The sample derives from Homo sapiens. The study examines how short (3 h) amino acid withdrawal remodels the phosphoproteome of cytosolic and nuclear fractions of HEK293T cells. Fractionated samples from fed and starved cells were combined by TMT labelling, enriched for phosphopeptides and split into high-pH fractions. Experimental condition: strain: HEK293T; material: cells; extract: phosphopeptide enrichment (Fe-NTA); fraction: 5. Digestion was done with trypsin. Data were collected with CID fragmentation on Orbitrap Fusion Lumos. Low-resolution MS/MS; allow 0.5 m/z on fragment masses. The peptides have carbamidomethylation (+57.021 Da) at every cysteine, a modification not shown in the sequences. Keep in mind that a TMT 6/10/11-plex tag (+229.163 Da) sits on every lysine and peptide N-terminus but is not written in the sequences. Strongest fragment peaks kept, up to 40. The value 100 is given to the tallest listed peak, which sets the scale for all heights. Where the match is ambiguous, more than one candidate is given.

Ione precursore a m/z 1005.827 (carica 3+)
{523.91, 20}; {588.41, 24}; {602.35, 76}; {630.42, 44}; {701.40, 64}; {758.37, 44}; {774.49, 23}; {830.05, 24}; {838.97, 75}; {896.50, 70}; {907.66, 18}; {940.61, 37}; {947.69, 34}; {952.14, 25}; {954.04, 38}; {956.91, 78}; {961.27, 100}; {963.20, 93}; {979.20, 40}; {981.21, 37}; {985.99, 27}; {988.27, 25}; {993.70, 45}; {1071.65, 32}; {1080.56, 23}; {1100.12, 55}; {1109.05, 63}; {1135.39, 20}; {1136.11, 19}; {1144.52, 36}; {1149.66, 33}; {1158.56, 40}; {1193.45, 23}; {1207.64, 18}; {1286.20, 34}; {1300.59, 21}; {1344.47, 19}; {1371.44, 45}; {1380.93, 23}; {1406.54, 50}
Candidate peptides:
- VSTLAGPSS[+79.9663]DDENEEESKPEK (60%)
- VSTLAGPS[+79.9663]SDDENEEESKPEK (40%)
Protein: E3 ubiquitin-protein ligase HECTD1 (HECTD1, Q9ULT8)
Taxon: Homo sapiens
Assignments for the leading candidate:
602.35	y3 +PEK
523.91	y5^2+ +SK
588.41	y6^2+ +E
774.49	y9^2+ +NEE
838.97	y10^2+ +E
954.04	y12^2+ +DD
1193.45	y17^2+
1300.59	y19^2+ +TL
1344.47	y20^2+ +S
630.42	b4
701.40	b5 +A
758.37	b6 +G
1207.64	b18^2+
830.05	y10-18^2+
1080.56	y15-98^2+
1109.05	y16-98^2+
1144.52	y17-98^2+
896.50	y11^2+ or y20^3+